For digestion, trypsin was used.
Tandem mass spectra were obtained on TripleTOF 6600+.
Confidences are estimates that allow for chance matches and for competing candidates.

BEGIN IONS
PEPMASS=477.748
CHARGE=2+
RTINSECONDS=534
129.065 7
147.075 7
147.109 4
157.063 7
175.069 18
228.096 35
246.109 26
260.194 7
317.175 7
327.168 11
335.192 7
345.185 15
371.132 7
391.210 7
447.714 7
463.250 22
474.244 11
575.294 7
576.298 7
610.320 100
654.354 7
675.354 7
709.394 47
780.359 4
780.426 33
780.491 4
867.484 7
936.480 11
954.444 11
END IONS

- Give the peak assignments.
  610.320: y(6), 709.394: y(7), 228.096: b(3)-H2O, 780.426: y(8), 246.109: b(3), 463.250: y(5), 175.069: b(2), 327.168: b(4)-H2O, 129.065: internal GA, 147.075: a(2), 157.063: b(2)-H2O, 335.192: y(3)

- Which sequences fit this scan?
  SSAVFGASTK
Match probability: 0.99

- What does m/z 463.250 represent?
  The peak at m/z 463.250 belongs to y(5), i.e. the last 5 residues (GASTK), charge 1+.

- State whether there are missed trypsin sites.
  None were missed.

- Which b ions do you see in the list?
  b2 and b3.

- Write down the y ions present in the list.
  y3, y5, y6, y7 and y8.